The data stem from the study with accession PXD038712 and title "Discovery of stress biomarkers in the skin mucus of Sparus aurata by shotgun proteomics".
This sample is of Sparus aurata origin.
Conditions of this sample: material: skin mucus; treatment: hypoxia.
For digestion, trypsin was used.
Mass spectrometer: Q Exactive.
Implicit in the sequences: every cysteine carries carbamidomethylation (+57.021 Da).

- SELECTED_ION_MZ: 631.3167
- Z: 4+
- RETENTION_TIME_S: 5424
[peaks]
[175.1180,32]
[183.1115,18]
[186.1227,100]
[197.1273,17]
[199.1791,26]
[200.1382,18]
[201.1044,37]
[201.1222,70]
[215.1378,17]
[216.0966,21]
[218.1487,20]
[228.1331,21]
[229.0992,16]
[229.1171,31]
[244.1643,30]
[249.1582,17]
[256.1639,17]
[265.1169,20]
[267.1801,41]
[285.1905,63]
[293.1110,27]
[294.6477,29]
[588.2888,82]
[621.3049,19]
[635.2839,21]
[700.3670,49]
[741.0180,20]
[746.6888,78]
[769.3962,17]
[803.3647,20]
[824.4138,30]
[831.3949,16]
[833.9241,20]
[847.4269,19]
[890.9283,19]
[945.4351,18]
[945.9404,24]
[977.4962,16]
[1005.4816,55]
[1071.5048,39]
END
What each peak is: 218.1487 (y2), 700.3670 (y12^2), 890.9283 (y15^2), 1005.4816 (y17^2), 746.6888 (y19^3), 186.1227 (b2), 285.1905 (b3), 200.1382 (y2-H2O), 201.1222 (y2-NH3), 824.4138 (y14-H2O^2), 267.1801 (b3-H2O), 183.1115 (b4-NH3^2), 197.1273 (internal-VP), 201.1044 (internal-PM-CO), 215.1378 (internal-TL), 229.0992 (internal-PM)
Likeliest peptide: GKVPMTQDEHPRPQTTLEQMAK (0.90)
Modifications: none; Calculated mass: 2521.2417 Da; Mass error: -1.6 ppm; Share of listed intensity explained: 52%; Bonds covered: 6 of 21; Organism: Sparus aurata; Observed mass: 2521.238 Da